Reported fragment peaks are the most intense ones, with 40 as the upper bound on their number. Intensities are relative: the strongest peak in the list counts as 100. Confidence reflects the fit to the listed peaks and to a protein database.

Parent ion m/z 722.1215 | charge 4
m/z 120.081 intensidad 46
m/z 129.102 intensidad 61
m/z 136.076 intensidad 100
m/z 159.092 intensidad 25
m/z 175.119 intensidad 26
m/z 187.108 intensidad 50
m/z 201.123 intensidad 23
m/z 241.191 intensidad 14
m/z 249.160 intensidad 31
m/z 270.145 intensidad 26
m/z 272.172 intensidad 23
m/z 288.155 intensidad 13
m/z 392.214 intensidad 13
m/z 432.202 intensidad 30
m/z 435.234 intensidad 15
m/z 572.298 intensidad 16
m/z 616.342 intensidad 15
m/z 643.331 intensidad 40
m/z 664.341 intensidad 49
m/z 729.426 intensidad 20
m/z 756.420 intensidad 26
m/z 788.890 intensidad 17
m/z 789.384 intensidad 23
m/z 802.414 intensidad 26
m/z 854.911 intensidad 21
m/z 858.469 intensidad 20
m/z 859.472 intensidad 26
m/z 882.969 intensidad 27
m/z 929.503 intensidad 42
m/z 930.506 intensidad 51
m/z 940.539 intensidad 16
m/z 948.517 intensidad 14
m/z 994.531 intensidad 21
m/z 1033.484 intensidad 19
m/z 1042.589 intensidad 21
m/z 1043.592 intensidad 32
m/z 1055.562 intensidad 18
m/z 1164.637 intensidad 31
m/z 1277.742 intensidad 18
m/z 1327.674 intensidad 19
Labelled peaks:
mz,ion
175.119,y1
272.172,y2
435.234,y3
572.298,y4
643.331,y5
756.420,y6
940.539,y8
1055.562,y9
1327.674,y12
664.341,y12(2+)
802.414,y14(2+)
187.108,a2
201.123,int. SI
136.076,imm. Y
159.092,imm. W
Likeliest peptide: DVYWKIYNSIYIGSQDALIAHYPR
Confidence: 0.90
Mods: none
Bonds covered: 10 of 23
From protein: Splicing factor 3B subunit 1 (SF3B1, O75533)
Location: 1263-1286
Taxon: Homo sapiens
Neutral mass: 2884.457 Da

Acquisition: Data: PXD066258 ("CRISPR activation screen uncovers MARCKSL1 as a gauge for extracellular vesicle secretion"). The sample analysed here came from Homo sapiens. Digestion enzyme: trypsin. Fragmentation: HCD.